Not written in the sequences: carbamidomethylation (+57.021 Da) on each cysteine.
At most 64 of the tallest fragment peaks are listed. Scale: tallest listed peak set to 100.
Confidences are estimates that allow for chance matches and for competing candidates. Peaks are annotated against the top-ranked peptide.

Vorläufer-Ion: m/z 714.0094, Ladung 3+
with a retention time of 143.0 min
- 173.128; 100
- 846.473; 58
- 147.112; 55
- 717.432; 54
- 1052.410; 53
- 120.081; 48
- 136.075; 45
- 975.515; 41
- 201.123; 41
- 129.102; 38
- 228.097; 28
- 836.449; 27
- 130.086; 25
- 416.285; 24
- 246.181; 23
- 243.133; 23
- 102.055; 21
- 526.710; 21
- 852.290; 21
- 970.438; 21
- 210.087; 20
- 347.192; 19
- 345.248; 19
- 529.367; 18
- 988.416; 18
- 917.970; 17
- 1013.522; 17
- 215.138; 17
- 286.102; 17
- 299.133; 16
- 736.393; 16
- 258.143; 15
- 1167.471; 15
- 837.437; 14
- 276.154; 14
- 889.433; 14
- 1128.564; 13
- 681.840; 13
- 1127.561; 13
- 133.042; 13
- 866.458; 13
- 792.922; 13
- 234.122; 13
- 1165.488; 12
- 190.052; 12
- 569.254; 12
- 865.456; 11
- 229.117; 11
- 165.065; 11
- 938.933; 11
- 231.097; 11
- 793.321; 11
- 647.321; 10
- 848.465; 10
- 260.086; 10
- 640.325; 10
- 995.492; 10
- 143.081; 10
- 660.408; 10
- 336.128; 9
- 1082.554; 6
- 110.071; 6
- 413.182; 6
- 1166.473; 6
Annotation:
- y1 +K, 147.112
- y2 +V, 246.181
- y3 +V, 345.248
- y3²⁺, 173.128
- y4 +A, 416.285
- y5 +L, 529.367
- y6 +M, 660.408
- y7 +G, 717.432
- y8 +E, 846.473
- y9 +E, 975.515
- y17²⁺, 970.438
- b2 +SI, 201.123
- b6, 793.321
- b9 +SGD, 1052.410
- b9²⁺, 526.710
- b10 +L, 1165.488
- y1-H2O, 129.102
- y1-NH3, 130.086
- b9-CH4SO, 988.416
- internal-LE-CO, 215.138
- internal-DL, 229.117
- internal-LE, 243.133
- internal-SGD, 260.086
- Imm-E, 102.055
- Imm-C(cam), 133.042
Candidate: SICREM[Oxidation]SGDLEEGMLAVVK (high)
PTMs: oxidation on M6
From protein: Annexin A11 (ANXA11, P50995)
Residues: 409-427
Precursor neutral mass: 2139.006 Da
Order taken from the database: S1-I2, C3-M6, S7-D9

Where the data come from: Sample species: Homo sapiens. Conditions of this sample: material: colorectal tissue, microdissected cells (FFPE); clinical group: normal mucosa. Proteins were subjected to digestion with trypsin. Fragmentation used: HCD.